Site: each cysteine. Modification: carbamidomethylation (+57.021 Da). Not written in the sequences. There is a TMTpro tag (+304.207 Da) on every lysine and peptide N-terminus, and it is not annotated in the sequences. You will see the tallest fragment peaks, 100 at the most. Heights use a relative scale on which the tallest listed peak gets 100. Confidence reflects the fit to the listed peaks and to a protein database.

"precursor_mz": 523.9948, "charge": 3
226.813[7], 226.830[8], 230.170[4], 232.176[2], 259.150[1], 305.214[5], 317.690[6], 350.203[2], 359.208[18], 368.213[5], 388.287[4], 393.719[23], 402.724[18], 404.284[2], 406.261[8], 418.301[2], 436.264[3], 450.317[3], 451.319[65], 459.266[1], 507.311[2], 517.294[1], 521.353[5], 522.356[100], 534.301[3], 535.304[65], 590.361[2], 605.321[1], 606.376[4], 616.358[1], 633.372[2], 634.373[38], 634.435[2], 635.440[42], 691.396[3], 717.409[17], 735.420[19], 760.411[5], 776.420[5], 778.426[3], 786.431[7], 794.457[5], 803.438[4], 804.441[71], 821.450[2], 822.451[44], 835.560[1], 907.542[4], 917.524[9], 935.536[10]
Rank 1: TEVTSILAK
Assignment confidence: firm
Other contenders: -
Chemical formula: C58[13C]14H126N12[15N]4O21; Calculated monoisotopic mass: 1568.9635 Da; Mass error: -0.6 ppm; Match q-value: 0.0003; Order not fixed by the main ion series: none
Annotated peaks: y2 522.36; b5-H2O 804.44; y1 451.32; b2 535.30; b5 822.45; y3 635.44; b3 634.37; b4 735.42; b4-H2O 717.41; b6 935.54; b6-H2O 917.52; b1 406.26; tag ion 305.21; a5 794.46; a3 606.38; a6 907.54; a2 507.31; b2-H2O 517.29; b3-H2O 616.36; y5 835.56

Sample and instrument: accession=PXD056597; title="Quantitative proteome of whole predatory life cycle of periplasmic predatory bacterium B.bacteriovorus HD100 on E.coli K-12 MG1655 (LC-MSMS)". Source organism: Bdellovibrio bacteriovorus HD100. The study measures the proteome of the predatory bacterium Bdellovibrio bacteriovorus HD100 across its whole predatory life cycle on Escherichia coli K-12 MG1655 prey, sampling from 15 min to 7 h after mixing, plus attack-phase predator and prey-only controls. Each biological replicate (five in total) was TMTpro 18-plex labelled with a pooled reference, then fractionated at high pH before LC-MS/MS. Recorded for this sample: strain: HD100 and K-12 MG1655; material: cell pellet; genotype: wild type; medium: Ca/HEPES buffer. Protein cleavage by trypsin. The instrument was Orbitrap Fusion Lumos.